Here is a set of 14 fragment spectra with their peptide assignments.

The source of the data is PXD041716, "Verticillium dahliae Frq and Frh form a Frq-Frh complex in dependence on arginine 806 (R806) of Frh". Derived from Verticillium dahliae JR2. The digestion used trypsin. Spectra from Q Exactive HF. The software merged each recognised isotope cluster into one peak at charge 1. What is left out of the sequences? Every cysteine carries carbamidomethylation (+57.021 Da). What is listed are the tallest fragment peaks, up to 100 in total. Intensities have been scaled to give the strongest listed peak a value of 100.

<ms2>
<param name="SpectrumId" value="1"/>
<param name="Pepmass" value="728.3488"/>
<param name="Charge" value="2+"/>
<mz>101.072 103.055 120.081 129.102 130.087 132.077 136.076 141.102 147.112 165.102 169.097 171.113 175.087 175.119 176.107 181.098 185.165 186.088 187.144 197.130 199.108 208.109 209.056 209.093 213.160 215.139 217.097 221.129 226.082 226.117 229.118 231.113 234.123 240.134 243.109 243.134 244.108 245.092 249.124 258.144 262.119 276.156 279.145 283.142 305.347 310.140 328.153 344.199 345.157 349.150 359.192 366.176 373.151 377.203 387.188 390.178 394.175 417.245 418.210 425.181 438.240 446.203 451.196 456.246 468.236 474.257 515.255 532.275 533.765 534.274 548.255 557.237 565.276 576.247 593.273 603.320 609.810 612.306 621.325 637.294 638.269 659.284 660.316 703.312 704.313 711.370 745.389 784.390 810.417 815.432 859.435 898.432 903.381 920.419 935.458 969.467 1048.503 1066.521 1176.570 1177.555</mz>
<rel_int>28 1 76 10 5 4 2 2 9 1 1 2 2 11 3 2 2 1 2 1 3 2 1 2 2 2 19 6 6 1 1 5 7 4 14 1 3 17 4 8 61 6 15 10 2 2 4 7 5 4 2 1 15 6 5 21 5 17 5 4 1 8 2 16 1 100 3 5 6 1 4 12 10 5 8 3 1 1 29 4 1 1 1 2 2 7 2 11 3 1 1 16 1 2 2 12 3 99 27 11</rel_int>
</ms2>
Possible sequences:
  FNQPANYFPTEK, probability 0.99
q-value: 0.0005
From protein: NADP-dependent oxidoreductase domain-containing protein (BJF96_g1088, A0A2J8CTC6)
Precursor neutral mass: 1454.683 Da
Matched peaks:
- y1, 147.11
- y2, 276.16
- y3, 377.20
- y4, 474.26
- y5, 621.33
- y6, 784.39
- y7, 898.43
- y8, 969.47
- y9, 1066.52
- y9^2, 533.77
- b2, 262.12
- b3, 390.18
- y1-18, 129.10
- y1-17, 130.09
- y2-18, 258.14
- y3-18, 359.19
- y4-18, 456.25
- y5-18, 603.32
- y9-18, 1048.50
- y10-18, 1176.57
- y10-17, 1177.56
- b2-18, 244.11
- b2-17, 245.09
- b3-17, 373.15
- a2, 234.12
- int. PA-28, 141.10
- int. PA, 169.10
- int. PT-28, 171.11
- int. PT-18, 181.10
- int. AN, 186.09
- int. PT, 199.11
- int. QP, 226.12
- int. NQ, 243.11
- int. PAN, 283.14
- int. PTE-18, 310.14
- int. PTE, 328.15
- int. ANY, 349.15
- int. NYF, 425.18
- int. PANY, 446.20
- int. PANYF, 593.27
- Q immonium, 101.07
- F immonium, 120.08
- Y immonium, 136.08

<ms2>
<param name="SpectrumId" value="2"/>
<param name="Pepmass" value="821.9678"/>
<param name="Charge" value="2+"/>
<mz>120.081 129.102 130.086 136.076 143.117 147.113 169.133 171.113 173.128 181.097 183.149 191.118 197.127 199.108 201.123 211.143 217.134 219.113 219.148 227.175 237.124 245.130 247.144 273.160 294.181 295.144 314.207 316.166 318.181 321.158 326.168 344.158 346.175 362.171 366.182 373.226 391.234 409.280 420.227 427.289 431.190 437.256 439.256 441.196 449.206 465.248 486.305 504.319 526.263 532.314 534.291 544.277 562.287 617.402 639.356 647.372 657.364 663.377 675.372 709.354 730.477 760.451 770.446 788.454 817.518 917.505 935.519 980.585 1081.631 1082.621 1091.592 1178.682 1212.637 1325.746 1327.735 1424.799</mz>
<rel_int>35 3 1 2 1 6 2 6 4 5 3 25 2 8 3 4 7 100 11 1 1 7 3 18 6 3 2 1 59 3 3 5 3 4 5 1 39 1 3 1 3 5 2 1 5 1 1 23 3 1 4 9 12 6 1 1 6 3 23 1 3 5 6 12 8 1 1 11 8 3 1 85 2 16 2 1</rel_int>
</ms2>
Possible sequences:
  FAVFPTYSLILPFK, probability 0.99
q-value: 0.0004
Precursor neutral mass: 1641.921 Da
Matched peaks:
- y1, 147.11
- y2, 294.18
- y3, 391.23
- y4, 504.32
- y5, 617.40
- y7, 817.52
- y8, 980.59
- y9, 1081.63
- y10, 1178.68
- y11, 1325.75
- y11^2, 663.38
- b2, 219.11
- b3, 318.18
- b4, 465.25
- y1-18, 129.10
- y1-17, 130.09
- y3-18, 373.23
- y4-18, 486.31
- y9-18^2, 532.31
- a2, 191.12
- a4, 437.26
- int. AV-28, 143.12
- int. AV, 171.11
- int. SL-28, 173.13
- int. PT-18, 181.10
- int. LP-28, 183.15
- int. PT, 199.11
- int. SL, 201.12
- int. LP, 211.14
- int. FP-28, 217.13
- int. VF-28, 219.15
- int. LI, 227.18
- int. FP, 245.13
- int. VF, 247.14
- int. SLI, 314.21
- int. PTY-18, 344.16
- int. FPT, 346.18
- int. PTY, 362.17
- int. SLIL, 427.29
- int. PTYS, 449.21
- int. PTYSL, 562.29
- int. PTYSLI, 675.37
- F immonium, 120.08
- Y immonium, 136.08

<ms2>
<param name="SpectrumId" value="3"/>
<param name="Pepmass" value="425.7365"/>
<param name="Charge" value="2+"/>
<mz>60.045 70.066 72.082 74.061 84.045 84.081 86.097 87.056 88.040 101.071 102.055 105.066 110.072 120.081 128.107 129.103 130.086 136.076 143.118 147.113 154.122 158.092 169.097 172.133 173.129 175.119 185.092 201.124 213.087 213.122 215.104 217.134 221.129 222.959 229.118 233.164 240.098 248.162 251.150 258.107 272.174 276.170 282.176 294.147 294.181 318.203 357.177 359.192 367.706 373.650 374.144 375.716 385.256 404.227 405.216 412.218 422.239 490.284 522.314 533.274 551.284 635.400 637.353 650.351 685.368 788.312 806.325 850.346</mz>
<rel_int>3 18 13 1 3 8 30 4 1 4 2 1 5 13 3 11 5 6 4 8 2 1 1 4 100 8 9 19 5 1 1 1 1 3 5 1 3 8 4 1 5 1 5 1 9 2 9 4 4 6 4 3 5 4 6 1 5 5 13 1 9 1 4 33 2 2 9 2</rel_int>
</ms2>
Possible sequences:
  SIVEQFK, probability 0.99
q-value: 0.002
Precursor neutral mass: 849.458 Da
Matched peaks:
- y1, 147.11
- y2, 294.18
- y3, 422.24
- y4, 551.28
- y5, 650.35
- b2, 201.12
- y1-18, 129.10
- y1-17, 130.09
- y2-18, 276.17
- y3-18, 404.23
- y3-17, 405.22
- y4-18, 533.27
- a1, 60.05
- a2, 173.13
- int. VE, 229.12
- int. EQ-18, 240.10
- int. EQ, 258.11
- int. VEQ, 357.18
- V immonium, 72.08
- E-18 immonium, 84.05
- K-17 immonium, 84.08
- L/I immonium, 86.10
- Q immonium, 101.07
- E immonium, 102.06
- F immonium, 120.08

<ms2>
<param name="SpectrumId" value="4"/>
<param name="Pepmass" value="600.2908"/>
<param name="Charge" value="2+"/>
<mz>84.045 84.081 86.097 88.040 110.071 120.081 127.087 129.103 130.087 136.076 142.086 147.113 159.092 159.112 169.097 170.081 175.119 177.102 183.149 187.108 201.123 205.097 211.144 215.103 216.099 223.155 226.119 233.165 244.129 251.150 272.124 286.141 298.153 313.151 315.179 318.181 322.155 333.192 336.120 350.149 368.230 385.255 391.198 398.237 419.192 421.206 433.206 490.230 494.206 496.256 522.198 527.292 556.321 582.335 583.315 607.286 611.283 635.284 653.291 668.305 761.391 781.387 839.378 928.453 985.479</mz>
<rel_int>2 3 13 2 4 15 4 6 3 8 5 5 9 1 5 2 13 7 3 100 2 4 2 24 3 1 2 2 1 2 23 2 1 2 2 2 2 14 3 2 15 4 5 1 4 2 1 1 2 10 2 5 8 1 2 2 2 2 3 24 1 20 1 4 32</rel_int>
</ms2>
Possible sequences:
  DVGFIGDYWK, probability 0.99
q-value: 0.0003
Precursor neutral mass: 1198.567 Da
Matched peaks:
- y1, 147.11
- y2, 333.19
- y3, 496.26
- y4, 611.28
- y5, 668.31
- y6, 781.39
- y6^2, 391.20
- y7, 928.45
- y8, 985.48
- b2, 215.10
- b3, 272.12
- b4, 419.19
- y1-18, 129.10
- y1-17, 130.09
- y2-18, 315.18
- a1, 88.04
- a2, 187.11
- a3, 244.13
- int. GF-28, 177.10
- int. GF, 205.10
- int. IGD, 286.14
- int. GFI, 318.18
- int. YW-28, 322.16
- int. GDY, 336.12
- int. YW, 350.15
- int. FIGD, 433.21
- int. GDYW, 522.20
- K-17 immonium, 84.08
- L/I immonium, 86.10
- F immonium, 120.08
- Y immonium, 136.08
- W immonium, 159.09

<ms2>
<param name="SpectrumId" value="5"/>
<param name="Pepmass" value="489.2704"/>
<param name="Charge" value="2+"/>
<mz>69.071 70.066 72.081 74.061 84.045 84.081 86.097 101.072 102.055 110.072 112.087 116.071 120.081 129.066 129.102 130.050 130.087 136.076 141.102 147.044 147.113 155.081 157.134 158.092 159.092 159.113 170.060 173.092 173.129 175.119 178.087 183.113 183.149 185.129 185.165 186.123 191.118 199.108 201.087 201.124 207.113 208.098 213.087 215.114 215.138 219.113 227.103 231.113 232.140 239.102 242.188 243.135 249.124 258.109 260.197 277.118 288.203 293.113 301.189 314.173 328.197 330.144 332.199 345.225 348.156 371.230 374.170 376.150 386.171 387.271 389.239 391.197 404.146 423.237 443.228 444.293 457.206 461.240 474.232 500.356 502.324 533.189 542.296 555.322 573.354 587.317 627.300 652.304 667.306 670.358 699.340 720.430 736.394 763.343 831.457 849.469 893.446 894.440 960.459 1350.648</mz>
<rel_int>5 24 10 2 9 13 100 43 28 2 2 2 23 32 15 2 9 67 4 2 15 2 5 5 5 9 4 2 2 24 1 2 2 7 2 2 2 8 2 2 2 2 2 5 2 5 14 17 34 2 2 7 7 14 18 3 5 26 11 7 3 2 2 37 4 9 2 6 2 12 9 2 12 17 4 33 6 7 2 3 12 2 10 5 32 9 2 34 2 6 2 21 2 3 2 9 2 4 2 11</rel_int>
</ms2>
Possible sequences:
  GAEFALEIK, probability 0.99
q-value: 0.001
Precursor neutral mass: 976.526 Da
Matched peaks:
- y1, 147.11
- y2, 260.20
- y3, 389.24
- y4, 502.32
- y6, 720.43
- y7, 849.47
- b2, 129.07
- b3, 258.11
- y1-18, 129.10
- y1-17, 130.09
- y2-18, 242.19
- y3-18, 371.23
- y7-18, 831.46
- a2, 101.07
- int. ALE, 314.17
- int. AEF-18, 330.14
- int. FAL, 332.20
- int. AEF, 348.16
- int. EFAL, 461.24
- E-18 immonium, 84.05
- K-17 immonium, 84.08
- L/I immonium, 86.10
- E immonium, 102.06
- F immonium, 120.08

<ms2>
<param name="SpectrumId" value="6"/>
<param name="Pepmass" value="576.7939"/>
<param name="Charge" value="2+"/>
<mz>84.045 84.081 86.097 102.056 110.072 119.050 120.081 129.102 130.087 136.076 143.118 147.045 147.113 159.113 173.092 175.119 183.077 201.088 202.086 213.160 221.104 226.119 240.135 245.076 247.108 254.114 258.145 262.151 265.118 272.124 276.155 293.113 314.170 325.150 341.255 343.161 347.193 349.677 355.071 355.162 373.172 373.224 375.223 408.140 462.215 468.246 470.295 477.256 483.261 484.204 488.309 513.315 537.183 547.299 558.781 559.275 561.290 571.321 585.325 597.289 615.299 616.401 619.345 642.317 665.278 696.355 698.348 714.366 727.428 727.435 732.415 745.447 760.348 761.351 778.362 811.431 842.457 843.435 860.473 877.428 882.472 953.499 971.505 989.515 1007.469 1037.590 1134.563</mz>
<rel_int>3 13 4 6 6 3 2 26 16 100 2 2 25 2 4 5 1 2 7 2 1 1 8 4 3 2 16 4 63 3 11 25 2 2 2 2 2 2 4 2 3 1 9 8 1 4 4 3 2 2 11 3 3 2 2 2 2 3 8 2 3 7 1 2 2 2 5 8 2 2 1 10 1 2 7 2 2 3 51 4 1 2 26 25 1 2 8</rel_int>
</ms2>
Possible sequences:
  YEDEKLVEK, probability 0.99
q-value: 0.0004
From protein: Endothelin-converting enzyme (BJF96_g6843, A0A444RT65)
Precursor neutral mass: 1151.573 Da
Matched peaks:
- y1, 147.11
- y2, 276.16
- y3, 375.22
- y4, 488.31
- y5, 616.40
- y6, 745.45
- y6^2, 373.22
- y7, 860.47
- y8, 989.52
- b2, 293.11
- b3, 408.14
- b4, 537.18
- b5, 665.28
- b6, 778.36
- b7, 877.43
- y1-18, 129.10
- y1-17, 130.09
- y2-18, 258.15
- y4-18, 470.30
- y6-18, 727.44
- y7-18, 842.46
- y8-18, 971.51
- b6-18, 760.35
- a2, 265.12
- int. LV, 213.16
- int. ED, 245.08
- int. KLV, 341.26
- int. DEK-18, 355.16
- int. DEK, 373.17
- E-18 immonium, 84.05
- K-17 immonium, 84.08
- L/I immonium, 86.10
- E immonium, 102.06
- Y immonium, 136.08

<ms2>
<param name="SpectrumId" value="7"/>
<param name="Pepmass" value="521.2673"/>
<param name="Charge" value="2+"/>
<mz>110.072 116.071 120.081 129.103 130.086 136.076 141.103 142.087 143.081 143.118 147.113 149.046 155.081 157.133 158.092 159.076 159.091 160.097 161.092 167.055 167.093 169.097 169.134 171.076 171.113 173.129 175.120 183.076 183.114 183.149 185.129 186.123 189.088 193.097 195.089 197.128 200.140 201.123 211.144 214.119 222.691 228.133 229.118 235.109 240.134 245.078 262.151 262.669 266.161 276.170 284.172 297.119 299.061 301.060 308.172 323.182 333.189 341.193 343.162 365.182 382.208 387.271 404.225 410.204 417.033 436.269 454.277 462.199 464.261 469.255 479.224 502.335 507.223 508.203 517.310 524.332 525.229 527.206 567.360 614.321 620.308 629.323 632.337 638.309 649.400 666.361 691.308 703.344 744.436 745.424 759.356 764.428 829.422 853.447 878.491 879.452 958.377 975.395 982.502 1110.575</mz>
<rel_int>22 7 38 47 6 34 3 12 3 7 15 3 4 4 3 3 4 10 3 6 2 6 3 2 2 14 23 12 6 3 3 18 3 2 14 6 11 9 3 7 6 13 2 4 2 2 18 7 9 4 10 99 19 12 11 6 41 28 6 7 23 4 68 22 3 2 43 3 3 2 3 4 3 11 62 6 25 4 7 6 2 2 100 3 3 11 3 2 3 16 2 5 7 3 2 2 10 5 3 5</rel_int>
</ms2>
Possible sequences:
  (pyro)-QANLDLAASR, probability 0.99
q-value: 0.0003
From protein: CN hydrolase domain-containing protein (BJF96_g7146, A0A2J8BXV0)
Precursor neutral mass: 1040.520 Da
Matched peaks:
- y1, 175.12
- y2, 262.15
- y3, 333.19
- y4, 404.23
- y5, 517.31
- y6, 632.34
- y7, 745.42
- b2, 183.08
- b3, 297.12
- b4, 410.20
- b5, 525.23
- b6, 638.31
- y1-17, 158.09
- y6-18, 614.32
- b5-18, 507.22
- b5-17, 508.20
- b6-18, 620.31
- a2, 155.08
- a4, 382.21
- int. AA, 143.08
- int. LA-28, 157.13
- int. AS, 159.08
- int. LA, 185.13
- int. NL-28, 200.14
- int. LD-28, 201.12
- int. NL, 228.13
- int. LD, 229.12
- int. NLD, 343.16

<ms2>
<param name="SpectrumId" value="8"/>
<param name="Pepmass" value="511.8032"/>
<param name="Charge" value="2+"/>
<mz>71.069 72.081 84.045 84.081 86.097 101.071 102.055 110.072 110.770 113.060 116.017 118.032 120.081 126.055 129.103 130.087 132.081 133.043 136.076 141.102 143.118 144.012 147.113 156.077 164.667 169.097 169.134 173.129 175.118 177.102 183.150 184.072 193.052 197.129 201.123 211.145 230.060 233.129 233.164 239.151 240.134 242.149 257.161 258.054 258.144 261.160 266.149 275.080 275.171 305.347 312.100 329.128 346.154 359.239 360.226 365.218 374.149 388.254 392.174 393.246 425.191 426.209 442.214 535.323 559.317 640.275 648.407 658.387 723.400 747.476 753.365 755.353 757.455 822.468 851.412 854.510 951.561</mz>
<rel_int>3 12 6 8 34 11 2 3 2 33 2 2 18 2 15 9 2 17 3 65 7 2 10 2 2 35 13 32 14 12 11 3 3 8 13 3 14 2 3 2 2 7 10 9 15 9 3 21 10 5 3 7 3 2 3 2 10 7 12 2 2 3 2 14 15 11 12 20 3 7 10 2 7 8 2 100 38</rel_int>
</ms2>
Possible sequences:
  APPVVAELAR, probability 0.99
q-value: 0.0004
Precursor neutral mass: 1021.592 Da
Matched peaks:
- y1, 175.12
- y3, 359.24
- y5, 559.32
- y6, 658.39
- y7, 757.46
- y8, 854.51
- y9, 951.56
- b2, 169.10
- b3, 266.15
- b4, 365.22
- b6, 535.32
- a2, 141.10
- int. PV-28, 169.13
- int. PV, 197.13
- int. PPVV, 393.25
- V immonium, 72.08
- E-18 immonium, 84.05
- L/I immonium, 86.10
- E immonium, 102.06

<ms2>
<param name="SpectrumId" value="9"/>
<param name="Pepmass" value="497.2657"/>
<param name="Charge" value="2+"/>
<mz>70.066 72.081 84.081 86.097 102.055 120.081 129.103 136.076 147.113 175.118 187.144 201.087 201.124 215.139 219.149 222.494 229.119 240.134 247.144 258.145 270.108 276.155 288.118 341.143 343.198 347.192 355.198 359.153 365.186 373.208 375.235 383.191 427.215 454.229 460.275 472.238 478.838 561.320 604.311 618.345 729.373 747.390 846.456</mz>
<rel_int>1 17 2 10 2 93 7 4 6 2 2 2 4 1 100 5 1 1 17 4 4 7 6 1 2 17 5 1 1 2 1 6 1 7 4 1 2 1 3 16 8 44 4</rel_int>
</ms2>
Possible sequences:
  FVEGTIAEK, probability 0.99
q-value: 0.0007
From protein: Uncharacterized protein (BJF96_g8525, A0A2J8BU03)
Precursor neutral mass: 992.517 Da
Matched peaks:
- y1, 147.11
- y2, 276.16
- y3, 347.19
- y4, 460.28
- y5, 561.32
- y6, 618.35
- y7, 747.39
- y8, 846.46
- b2, 247.14
- y1-18, 129.10
- y2-18, 258.15
- y7-18, 729.37
- a2, 219.15
- int. TI-28, 187.14
- int. AE, 201.09
- int. VE-28, 201.12
- int. TI, 215.14
- int. VE, 229.12
- int. EGT-18, 270.11
- int. EGT, 288.12
- int. GTIA, 343.20
- V immonium, 72.08
- K-17 immonium, 84.08
- L/I immonium, 86.10
- E immonium, 102.06
- F immonium, 120.08

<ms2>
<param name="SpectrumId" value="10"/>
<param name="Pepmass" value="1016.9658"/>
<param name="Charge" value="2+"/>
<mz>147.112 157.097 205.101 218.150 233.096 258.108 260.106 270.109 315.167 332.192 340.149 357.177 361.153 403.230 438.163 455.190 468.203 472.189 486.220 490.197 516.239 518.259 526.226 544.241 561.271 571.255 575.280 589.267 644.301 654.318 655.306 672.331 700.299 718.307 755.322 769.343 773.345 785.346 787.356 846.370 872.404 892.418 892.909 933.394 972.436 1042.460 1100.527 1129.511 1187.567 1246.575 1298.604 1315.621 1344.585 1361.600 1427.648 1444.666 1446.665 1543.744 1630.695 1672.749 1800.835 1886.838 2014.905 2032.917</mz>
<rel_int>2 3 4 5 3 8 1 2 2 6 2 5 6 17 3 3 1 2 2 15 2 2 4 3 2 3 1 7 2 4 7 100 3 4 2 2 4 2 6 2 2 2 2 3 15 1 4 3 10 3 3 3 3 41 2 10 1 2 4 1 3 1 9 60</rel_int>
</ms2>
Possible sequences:
  TMQEVEQSKGQDPGDANAK, probability 0.99
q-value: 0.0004
Precursor neutral mass: 2031.917 Da
Matched peaks:
- y1, 147.11
- y2, 218.15
- y3, 332.19
- y4, 403.23
- y5, 518.26
- y6, 575.28
- y7, 672.33
- y8, 787.36
- y10, 972.44
- y11, 1100.53
- y12, 1187.57
- y13, 1315.62
- y14, 1444.67
- y15, 1543.74
- y17, 1800.84
- b2, 233.10
- b3, 361.15
- b4, 490.20
- b5, 589.27
- b6, 718.31
- b7, 846.37
- b8, 933.39
- b11, 1246.58
- b12, 1361.60
- b15, 1630.70
- b18, 1886.84
- y3-17, 315.17
- y7-18, 654.32
- y7-17, 655.31
- y8-18, 769.34
- y13-17, 1298.60
- y14-17, 1427.65
- y17-17^2, 892.42
- b4-18, 472.19
- b5-18, 571.26
- b6-18, 700.30
- b12-17, 1344.59
- a2, 205.10
- a5, 561.27
- precursor, 2032.92
- int. QE, 258.11
- int. MQ, 260.11
- int. DPG, 270.11
- int. QEV, 357.18
- int. PGDAN, 455.19
- int. QEVE, 486.22
- int. PGDANA, 526.23

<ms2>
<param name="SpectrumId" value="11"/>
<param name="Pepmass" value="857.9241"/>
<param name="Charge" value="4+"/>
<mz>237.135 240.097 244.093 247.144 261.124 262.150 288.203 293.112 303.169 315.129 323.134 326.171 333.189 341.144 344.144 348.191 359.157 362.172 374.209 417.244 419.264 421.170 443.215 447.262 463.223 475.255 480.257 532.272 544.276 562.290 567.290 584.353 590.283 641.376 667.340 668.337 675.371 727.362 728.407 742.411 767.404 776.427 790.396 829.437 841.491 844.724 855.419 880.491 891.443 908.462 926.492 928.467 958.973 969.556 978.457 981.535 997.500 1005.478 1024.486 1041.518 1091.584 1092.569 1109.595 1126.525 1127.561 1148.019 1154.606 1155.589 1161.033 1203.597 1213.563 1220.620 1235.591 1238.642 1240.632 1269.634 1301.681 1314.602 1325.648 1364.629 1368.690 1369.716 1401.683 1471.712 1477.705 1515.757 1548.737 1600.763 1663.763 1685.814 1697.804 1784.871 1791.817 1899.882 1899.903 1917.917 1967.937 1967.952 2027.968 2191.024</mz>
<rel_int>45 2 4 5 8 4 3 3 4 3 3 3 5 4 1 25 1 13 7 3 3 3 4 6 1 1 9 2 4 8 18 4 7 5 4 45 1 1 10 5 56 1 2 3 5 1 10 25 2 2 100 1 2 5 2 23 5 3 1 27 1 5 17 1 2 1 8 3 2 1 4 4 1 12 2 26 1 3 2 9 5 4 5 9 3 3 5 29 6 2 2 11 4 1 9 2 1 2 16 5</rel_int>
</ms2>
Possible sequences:
  VHPIDVTHLDDTQELADQYEQTLVTSFASR, probability 0.99
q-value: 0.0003
From protein: 6-phosphogluconolactonase (BJF96_g4411, A0A2J8CYH1)
Precursor neutral mass: 3427.667 Da
Matched peaks:
- y2, 262.15
- y3, 333.19
- y4, 480.26
- y5, 567.29
- y6, 668.34
- y7, 767.40
- y8, 880.49
- y9, 981.54
- y10, 1109.60
- y11, 1238.64
- y12, 1401.68
- b2, 237.14
- b5, 562.29
- b13, 1471.71
- b14, 1600.76
- b16, 1784.87
- b17, 1899.90
- b18, 2027.97
- b19, 2191.02
- b27^2, 1548.74
- y4-17, 463.22
- y10-18, 1091.58
- y10-17, 1092.57
- y11-18, 1220.62
- y15-18, 1697.80
- b12-18, 1325.65
- b13-18^2, 727.36
- b18-18^2, 1005.48
- int. DQ, 244.09
- int. YE, 293.11
- int. ADQ, 315.13
- int. PID, 326.17
- int. TQE-18, 341.14
- int. LDD, 344.14
- int. TQE, 359.16
- int. QYE, 421.17

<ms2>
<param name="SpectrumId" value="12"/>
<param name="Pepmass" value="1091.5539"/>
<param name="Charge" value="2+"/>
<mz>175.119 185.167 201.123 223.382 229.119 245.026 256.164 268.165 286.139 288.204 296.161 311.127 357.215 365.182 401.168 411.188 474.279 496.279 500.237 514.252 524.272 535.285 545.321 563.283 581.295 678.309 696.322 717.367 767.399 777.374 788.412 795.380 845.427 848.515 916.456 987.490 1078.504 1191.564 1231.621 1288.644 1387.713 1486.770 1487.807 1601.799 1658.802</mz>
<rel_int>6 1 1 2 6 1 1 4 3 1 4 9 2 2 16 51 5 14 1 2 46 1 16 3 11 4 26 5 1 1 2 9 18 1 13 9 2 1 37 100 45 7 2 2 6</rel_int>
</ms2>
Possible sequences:
  (pyro)-QAIDLGDVVGPFAAGAGDAWLR, probability 0.99
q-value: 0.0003
Precursor neutral mass: 2181.093 Da
Matched peaks:
- y1, 175.12
- y2, 288.20
- y3, 474.28
- y4, 545.32
- y6, 717.37
- y7, 788.41
- y8, 845.43
- y9, 916.46
- y10, 987.49
- y12, 1231.62
- y13, 1288.64
- y14, 1387.71
- y15, 1486.77
- y16, 1601.80
- b3, 296.16
- b4, 411.19
- b5, 524.27
- b6, 581.30
- b7, 696.32
- b8, 795.38
- b6-18, 563.28
- b7-18, 678.31
- b8-18, 777.37
- a3, 268.17
- a5, 496.28
- a8, 767.40
- int. ID-28, 201.12
- int. ID, 229.12
- int. VVG, 256.16
- int. DLG, 286.14
- int. DLGD, 401.17

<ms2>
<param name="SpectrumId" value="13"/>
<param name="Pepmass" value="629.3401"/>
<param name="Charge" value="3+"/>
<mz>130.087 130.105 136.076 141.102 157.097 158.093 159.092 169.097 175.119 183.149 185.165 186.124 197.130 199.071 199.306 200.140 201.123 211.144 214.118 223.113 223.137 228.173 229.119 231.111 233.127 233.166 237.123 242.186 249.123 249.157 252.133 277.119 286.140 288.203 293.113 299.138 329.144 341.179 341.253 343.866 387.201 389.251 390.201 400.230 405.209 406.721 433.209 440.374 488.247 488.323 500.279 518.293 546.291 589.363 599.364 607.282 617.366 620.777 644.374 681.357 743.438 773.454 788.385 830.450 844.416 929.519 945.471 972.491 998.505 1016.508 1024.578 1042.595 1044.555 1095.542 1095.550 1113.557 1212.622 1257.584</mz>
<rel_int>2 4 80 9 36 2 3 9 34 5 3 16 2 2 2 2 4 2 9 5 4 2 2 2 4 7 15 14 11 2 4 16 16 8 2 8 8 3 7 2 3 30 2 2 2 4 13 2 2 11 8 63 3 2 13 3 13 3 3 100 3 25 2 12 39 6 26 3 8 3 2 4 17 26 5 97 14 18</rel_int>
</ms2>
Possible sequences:
  GVEFIKVPATYYETLR, probability 0.99
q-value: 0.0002
Precursor neutral mass: 1884.998 Da
Matched peaks:
- y1, 175.12
- y2, 288.20
- y3, 389.25
- y4, 518.29
- y5, 681.36
- y5^2, 341.18
- y6, 844.42
- y7, 945.47
- y8, 1016.51
- y9, 1113.56
- y10, 1212.62
- b2, 157.10
- b3, 286.14
- b4, 433.21
- b5, 546.29
- b7, 773.45
- b10, 1042.60
- y1-17, 158.09
- y3-18^2, 186.12
- y4-18, 500.28
- y8-18, 998.51
- y9-18, 1095.55
- b10-18, 1024.58
- int. PA-28, 141.10
- int. PA, 169.10
- int. VP, 197.13
- int. VE-28, 201.12
- int. KV, 228.17
- int. VE, 229.12
- int. IK, 242.19
- int. EF-28, 249.12
- int. EF, 277.12
- int. YE, 293.11
- int. IKV, 341.25
- int. EFI, 390.20
- int. FIKV, 488.32
- Y immonium, 136.08

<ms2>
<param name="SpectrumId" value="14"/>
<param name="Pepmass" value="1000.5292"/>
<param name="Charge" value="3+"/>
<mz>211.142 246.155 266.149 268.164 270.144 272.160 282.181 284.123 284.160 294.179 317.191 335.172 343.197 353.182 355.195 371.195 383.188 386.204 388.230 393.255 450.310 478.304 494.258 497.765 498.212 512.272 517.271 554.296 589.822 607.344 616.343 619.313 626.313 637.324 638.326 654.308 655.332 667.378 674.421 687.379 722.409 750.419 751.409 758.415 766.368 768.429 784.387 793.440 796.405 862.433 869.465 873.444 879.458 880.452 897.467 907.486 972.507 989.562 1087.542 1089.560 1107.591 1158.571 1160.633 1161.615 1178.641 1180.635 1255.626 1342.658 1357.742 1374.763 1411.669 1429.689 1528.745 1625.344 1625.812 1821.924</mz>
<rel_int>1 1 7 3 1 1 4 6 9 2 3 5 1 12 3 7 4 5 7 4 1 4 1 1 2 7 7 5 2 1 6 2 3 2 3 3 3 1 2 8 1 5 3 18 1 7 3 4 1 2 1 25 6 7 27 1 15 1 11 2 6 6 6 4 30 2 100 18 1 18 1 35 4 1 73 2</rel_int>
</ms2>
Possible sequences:
  TGINPATLEPLAPVPVSSPADVDAAVEAAAR, probability 0.99
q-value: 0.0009
Precursor neutral mass: 2998.566 Da
Matched peaks:
- y2, 246.16
- y3, 317.19
- y4, 388.23
- y5, 517.27
- y6, 616.34
- y7, 687.38
- y8, 758.42
- y9, 873.44
- y10, 972.51
- y11, 1087.54
- y12, 1158.57
- y13, 1255.63
- y14, 1342.66
- y15, 1429.69
- y16, 1528.75
- y17, 1625.81
- y19, 1821.92
- b3, 272.16
- b4, 386.20
- b6, 554.30
- b7, 655.33
- b8, 768.43
- b9, 897.47
- b11, 1107.59
- b12, 1178.64
- b14, 1374.76
- y8-17^2, 371.20
- y13-18^2, 619.31
- y15-18, 1411.67
- b7-18, 637.32
- b8-18, 750.42
- b9-18, 879.46
- b12-18, 1160.63
- b12-17, 1161.62
- b14-17, 1357.74
- int. PL, 211.14
- int. PVS-18, 266.15
- int. APV, 268.16
- int. PAT, 270.14
- int. PLA, 282.18
- int. PAD, 284.12
- int. PVS, 284.16
- int. PVP, 294.18
- int. PLAPV, 478.30
- int. PATLE, 512.27